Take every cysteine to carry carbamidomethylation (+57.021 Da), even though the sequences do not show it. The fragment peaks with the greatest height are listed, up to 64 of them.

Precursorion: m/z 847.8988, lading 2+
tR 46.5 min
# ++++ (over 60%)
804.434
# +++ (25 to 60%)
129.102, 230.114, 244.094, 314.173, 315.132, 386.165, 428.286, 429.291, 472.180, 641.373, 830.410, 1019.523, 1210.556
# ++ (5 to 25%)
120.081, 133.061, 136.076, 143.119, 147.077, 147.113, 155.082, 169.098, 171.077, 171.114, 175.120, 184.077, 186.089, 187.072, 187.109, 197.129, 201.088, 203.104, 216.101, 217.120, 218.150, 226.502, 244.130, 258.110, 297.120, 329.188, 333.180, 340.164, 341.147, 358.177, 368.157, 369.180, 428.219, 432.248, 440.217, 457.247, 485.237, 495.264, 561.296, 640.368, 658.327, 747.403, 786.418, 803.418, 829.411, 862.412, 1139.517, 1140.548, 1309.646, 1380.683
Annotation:
ion	m/z
y_1 +K	147.113
y_3 +GE	333.180
y_4 +V	432.248
y_5 +E	561.296
y_7 +SV	747.403
y_8 +D	862.412
y_10 +NY	1139.517
y_11 +A	1210.556
y_12 +V	1309.646
y_13 +A	1380.683
b_3 +AGG	186.089
b_4 +E	315.132
b_5 +A	386.165
b_6 +V	485.237
y_1-18	129.102
b_4-18	297.120
b_5-18	368.157
a_5	358.177
a_6	457.247
GGE internal	244.094
GEA internal	258.110
Y immonium	136.076
Assignment: AGGEAVANYDSVEVGEK
Confidence in the match: almost certain
Modifications: none; Elemental formula: C71H111N19O29; Theoretical neutral mass: 1693.7795 Da; Error: +2.1 ppm; Backbone bonds with an ion: 11 of 16; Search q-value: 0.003; Protein match: Bifunctional hydroxyacyl-CoA dehydrogenase/enoyl-CoA hydratase fox2 (FOX2_2, A0ABP0CNH8); Residues: 66-82; Cleavage: one end was not made by the enzyme

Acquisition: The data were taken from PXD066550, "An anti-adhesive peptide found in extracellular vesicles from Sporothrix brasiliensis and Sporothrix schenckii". The sample was sourced from Sporothrix sp. Protease used: trypsin. MS/MS on Orbitrap Exploris 480, fragmentation by HCD.